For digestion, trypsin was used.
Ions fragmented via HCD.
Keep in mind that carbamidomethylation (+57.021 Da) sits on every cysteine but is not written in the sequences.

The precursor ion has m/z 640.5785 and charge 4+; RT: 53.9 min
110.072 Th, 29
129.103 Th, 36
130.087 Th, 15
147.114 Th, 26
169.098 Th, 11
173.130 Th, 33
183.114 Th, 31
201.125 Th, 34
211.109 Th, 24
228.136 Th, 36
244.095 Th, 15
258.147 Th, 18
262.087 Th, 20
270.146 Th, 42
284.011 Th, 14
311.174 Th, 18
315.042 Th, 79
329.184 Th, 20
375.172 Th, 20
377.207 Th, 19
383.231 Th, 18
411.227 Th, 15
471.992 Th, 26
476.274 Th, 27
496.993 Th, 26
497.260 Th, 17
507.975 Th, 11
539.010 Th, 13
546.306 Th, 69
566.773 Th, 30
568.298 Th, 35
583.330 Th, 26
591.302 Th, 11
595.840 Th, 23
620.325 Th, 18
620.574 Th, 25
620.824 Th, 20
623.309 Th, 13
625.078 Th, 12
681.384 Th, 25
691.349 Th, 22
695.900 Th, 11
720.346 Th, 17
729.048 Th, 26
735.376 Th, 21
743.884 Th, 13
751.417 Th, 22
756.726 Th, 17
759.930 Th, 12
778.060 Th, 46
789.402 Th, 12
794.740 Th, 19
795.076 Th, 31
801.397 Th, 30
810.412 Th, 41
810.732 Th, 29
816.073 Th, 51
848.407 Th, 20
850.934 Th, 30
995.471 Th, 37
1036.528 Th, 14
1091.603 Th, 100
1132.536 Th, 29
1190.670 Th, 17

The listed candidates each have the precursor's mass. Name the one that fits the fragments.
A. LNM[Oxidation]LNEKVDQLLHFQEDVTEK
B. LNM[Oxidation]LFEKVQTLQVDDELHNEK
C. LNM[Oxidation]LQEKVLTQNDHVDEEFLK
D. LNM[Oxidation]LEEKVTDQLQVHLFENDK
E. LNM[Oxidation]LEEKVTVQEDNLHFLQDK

Option: A; peptide: LNM[Oxidation]LNEKVDQLLHFQEDVTEK. b and y ions matched in the spectrum: 20 for A, 8 for B, 8 for C, 8 for D and 8 for E.

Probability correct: 0.99
Interpreted peaks:
y20+++ 816.073
y19+++ 778.060
y8 995.471
y1-H2O 129.103
b2 228.136
y13++ 801.397
y9++ 566.773
y14++ 850.934
y9 1132.536
imm H 110.072
y4 476.274
y1 147.114
y18+++ 729.048
b2-NH3 211.109
y17+++ 691.349
y12-NH3++ 735.376
b3 375.172
y7 848.407
y3 377.207
b3-CH4SO 311.174
y2-H2O 258.147
y6 720.346
y1-NH3 130.087
y17++ 1036.528
y12++ 743.884
y10++ 623.309
y5 591.302